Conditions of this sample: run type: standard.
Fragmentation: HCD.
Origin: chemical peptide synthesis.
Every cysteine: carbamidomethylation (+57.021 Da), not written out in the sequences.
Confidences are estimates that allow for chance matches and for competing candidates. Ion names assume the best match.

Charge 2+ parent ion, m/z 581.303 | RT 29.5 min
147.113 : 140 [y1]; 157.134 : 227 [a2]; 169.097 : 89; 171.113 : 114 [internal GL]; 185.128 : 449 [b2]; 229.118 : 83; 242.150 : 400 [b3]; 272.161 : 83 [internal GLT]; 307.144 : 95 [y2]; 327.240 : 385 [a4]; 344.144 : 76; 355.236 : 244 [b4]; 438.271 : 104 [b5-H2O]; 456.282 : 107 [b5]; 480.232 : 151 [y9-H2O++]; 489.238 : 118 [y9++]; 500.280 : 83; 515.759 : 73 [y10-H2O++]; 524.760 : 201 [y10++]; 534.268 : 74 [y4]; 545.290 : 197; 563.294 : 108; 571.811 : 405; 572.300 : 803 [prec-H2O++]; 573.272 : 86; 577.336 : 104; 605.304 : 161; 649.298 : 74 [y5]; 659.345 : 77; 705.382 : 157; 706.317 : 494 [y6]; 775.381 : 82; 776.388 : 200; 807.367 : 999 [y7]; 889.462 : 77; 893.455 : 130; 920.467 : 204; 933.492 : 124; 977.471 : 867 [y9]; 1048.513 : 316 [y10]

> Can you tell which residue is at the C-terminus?
K, that is, lysine.

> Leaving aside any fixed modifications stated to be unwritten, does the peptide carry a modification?
No modifications to list.

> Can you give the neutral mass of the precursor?
Multiplying (m/z − 1.00728) by 2 gives a neutral mass of 1160.591 Da.

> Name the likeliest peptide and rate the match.
IAGLTGDNLCK (99%)

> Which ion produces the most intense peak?
At m/z 807.367: y7, corresponding to the last 7 residues (TGDNLCK), charge 1+.

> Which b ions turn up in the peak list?
b2, b3, b4 and b5.

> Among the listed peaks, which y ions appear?
y1, y2, y4, y5, y6, y7, y9 and y10.

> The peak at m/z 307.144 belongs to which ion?
m/z 307.144 is assigned as y2, that is, the last 2 residues (CK), charge 1+.